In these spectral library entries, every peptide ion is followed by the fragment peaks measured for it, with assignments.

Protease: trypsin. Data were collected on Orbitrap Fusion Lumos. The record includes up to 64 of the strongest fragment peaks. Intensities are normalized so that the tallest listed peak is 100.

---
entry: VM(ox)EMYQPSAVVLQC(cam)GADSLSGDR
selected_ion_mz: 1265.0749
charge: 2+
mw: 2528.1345
mz: [1860.865, 1842.873, 1733.807, 1731.831, 1714.799, 1635.765, 1547.771, 1476.713, 1379.664, 1377.637, 1278.577, 1165.498, 1147.467, 1037.427, 921.952, 878.386, 877.399, 798.317, 749.345, 734.316, 699.249, 695.401, 670.257, 642.260, 634.316, 625.236, 606.260, 571.187, 567.354, 552.215, 547.288, 539.215, 507.192, 487.189, 479.199, 466.231, 462.175, 454.266, 443.197, 436.123, 434.197, 431.195, 424.155, 423.169, 408.124, 406.142, 390.114, 376.152, 367.158, 358.142, 355.198, 347.164, 312.155, 292.130, 277.085, 261.091, 259.073, 256.130, 247.110, 230.084, 183.112, 175.118, 166.086, 136.076]
y: [4, 4, 16, 100, 5, 6, 10, 19, 4, 44, 62, 16, 15, 30, 5, 6, 15, 6, 10, 7, 6, 4, 16, 7, 70, 5, 6, 11, 4, 5, 4, 4, 33, 6, 7, 5, 4, 8, 8, 4, 12, 6, 4, 8, 30, 5, 6, 89, 4, 6, 10, 8, 8, 14, 26, 4, 4, 6, 30, 7, 4, 19, 26, 11]
assignment: [null, "y18-NH3", null, "y17", "y17-NH3", null, "y15", "y14", null, "y13", "y12", "y11", "y11-H2O", "y10", null, null, "y9", "b6", "y7", "b6-CH4SO", null, null, "b5", "a5", "y6", null, "b5-CH4SO", "int(M(ox)EMY)", "int(PSAVVL)", "int(EMYQ)", "y5", null, "b4", null, "a4", null, null, "int(PSAVV)", "b4-CH4SO", null, "y4", null, "int(EMY)", "int(MYQ)", "int(M(ox)EM)", "int(EMY-H2O)", "int(M(ox)EM-H2O)", "b3", null, "b3-H2O", "int(PSAV)", "y3", "b3-CH4SO", "int(YQ)", "int(M(ox)E)", "int(EM)", "int(M(ox)E-H2O)", "int(PSA)", "b2", null, "b2-CH4SO", "y1", null, "imm(Y)"]
P(correct): 99%

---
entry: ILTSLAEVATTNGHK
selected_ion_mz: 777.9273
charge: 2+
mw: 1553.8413
mz: [1520.344, 1328.671, 1228.545, 1178.490, 1163.541, 1140.605, 1048.497, 1027.509, 956.489, 916.402, 901.436, 898.375, 859.274, 827.433, 799.315, 773.344, 761.433, 759.445, 742.424, 728.369, 686.304, 657.324, 645.297, 629.248, 619.267, 582.267, 576.312, 556.289, 543.229, 516.315, 488.321, 474.231, 445.279, 438.190, 437.176, 429.245, 417.285, 403.231, 397.245, 359.203, 332.195, 328.225, 323.097, 316.162, 306.156, 287.174, 279.096, 261.160, 245.123, 235.119, 233.164, 227.175, 226.118, 207.125, 199.180, 185.128, 175.119, 166.060, 158.091, 136.075, 129.102, 120.081, 112.086, 110.071]
y: [6, 11, 8, 6, 12, 9, 24, 41, 22, 9, 12, 6, 6, 15, 15, 41, 8, 72, 7, 19, 21, 9, 6, 12, 15, 8, 13, 7, 8, 20, 14, 7, 47, 6, 16, 13, 10, 14, 9, 69, 100, 7, 9, 22, 13, 10, 21, 9, 15, 79, 10, 10, 10, 23, 20, 15, 62, 17, 10, 15, 51, 39, 6, 25]
assignment: [null, "y13", null, null, null, "y11", null, "y10", "y9", null, null, null, null, "y8", null, null, null, null, null, "y7", null, "y6", null, null, null, null, null, "y5", null, null, null, null, null, null, null, null, null, null, "b4-H2O", null, null, "b3", null, null, null, null, null, null, null, null, null, "b2", null, null, "a2", null, null, null, null, null, "y1-H2O", null, null, "imm(H)"]
P(correct): 99%

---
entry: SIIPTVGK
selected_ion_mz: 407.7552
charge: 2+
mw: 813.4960
mz: [614.387, 596.376, 519.490, 501.302, 483.292, 475.540, 414.235, 404.249, 386.244, 383.261, 373.209, 355.198, 321.128, 314.206, 312.192, 303.202, 298.176, 294.180, 280.165, 233.164, 229.548, 228.929, 211.143, 207.087, 204.134, 201.123, 199.108, 186.123, 183.150, 181.097, 179.093, 178.134, 173.128, 171.112, 157.182, 148.154, 147.112, 136.076, 130.087, 129.102, 128.106, 120.080, 110.071, 100.934]
y: [21, 3, 2, 75, 4, 2, 5, 13, 3, 3, 2, 4, 3, 3, 4, 22, 5, 3, 10, 2, 2, 3, 3, 6, 15, 38, 10, 4, 4, 12, 3, 2, 100, 3, 2, 2, 7, 2, 3, 6, 3, 3, 12, 1]
assignment: ["y6", "y6-H2O", null, "y5", "y5-H2O", null, null, "y4", null, null, null, "int(PTVG)", null, "b3", "int(IPT)", "y3", "int(PTV)", "int(IPT-H2O)", "int(PTV-H2O)", null, null, null, "int(IP)", null, "y2", "b2", "int(PT)", "y2-H2O", "int(IP-CO)", "int(PT-H2O)", null, null, "a2", "int(PT-CO)", null, null, "y1", null, "y1-NH3", "y1-H2O", null, null, null, null]
P(correct): 95%

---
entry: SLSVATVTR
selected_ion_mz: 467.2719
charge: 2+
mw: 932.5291
mz: [774.351, 743.402, 733.419, 715.404, 706.379, 689.397, 677.301, 646.387, 547.318, 530.297, 529.307, 514.234, 476.281, 459.187, 449.215, 440.251, 377.179, 375.234, 369.212, 359.192, 358.208, 341.221, 341.180, 338.181, 288.155, 276.166, 270.144, 259.140, 258.144, 254.149, 201.144, 201.123, 199.180, 187.108, 175.119, 173.128, 159.113, 158.092, 141.102, 136.075, 133.043, 128.107, 120.081, 110.071]
y: [2, 3, 100, 7, 1, 1, 1, 19, 58, 2, 3, 2, 18, 1, 1, 2, 1, 3, 2, 2, 2, 3, 3, 4, 6, 3, 16, 5, 1, 2, 1, 23, 1, 5, 9, 83, 13, 2, 3, 1, 1, 2, 1, 2]
assignment: [null, null, "y7", "y7-H2O", null, null, null, "y6", "y5", "y5-NH3", "y5-H2O", null, "y4", null, null, "b5-H2O", null, "y3", "b4-H2O", "int(SVAT)", "y3-NH3", null, null, null, "b3", "y2", "b3-H2O", "y2-NH3", "int(SVA)", null, null, "b2", null, "int(SV)", "y1", "a2", "int(SV-CO)", "y1-NH3", null, null, null, null, null, null]
P(correct): 99%

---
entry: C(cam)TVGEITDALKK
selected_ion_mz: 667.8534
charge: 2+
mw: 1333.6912
mz: [1334.686, 1315.681, 1174.672, 1073.620, 1055.605, 974.547, 971.435, 956.536, 917.535, 788.487, 786.491, 785.486, 715.444, 700.351, 675.404, 659.831, 650.330, 649.337, 615.822, 587.832, 587.265, 574.359, 561.281, 547.218, 537.309, 527.280, 507.268, 490.241, 487.780, 462.247, 459.329, 411.233, 401.204, 388.292, 361.153, 343.143, 326.116, 317.127, 300.155, 298.151, 288.120, 283.103, 275.207, 262.085, 260.198, 244.074, 242.188, 239.113, 234.090, 216.079, 209.102, 201.123, 189.070, 178.214, 175.118, 173.129, 171.076, 153.066, 147.112, 143.081, 133.043, 130.086, 129.102, 110.071]
y: [38, 26, 8, 69, 4, 100, 6, 11, 16, 29, 6, 4, 4, 10, 26, 5, 20, 12, 14, 4, 11, 6, 4, 5, 4, 22, 4, 12, 4, 4, 13, 4, 8, 7, 8, 36, 4, 4, 4, 17, 5, 5, 14, 43, 5, 42, 5, 5, 40, 5, 5, 7, 12, 4, 3, 21, 19, 6, 16, 6, 20, 6, 23, 11]
assignment: [null, null, "y11", "y10", "y10-H2O", "y9", null, "y9-H2O", "y8", "y7", null, null, null, null, "y6", null, null, null, null, "y11++", null, "y5", null, "b5", "y10++", null, null, null, "y9++", null, "y4", null, "int(GEIT)", "y3", "b3", "b3-H2O", null, null, "int(GEI)", null, "int(TDA)", null, "y2", "b2", null, "b2-H2O", "int(LK)", null, "a2", null, null, "int(TV)", null, null, null, "int(TV-CO)", null, null, "y1", null, "a1", "y1-NH3", "y1-H2O", null]
P(correct): 99%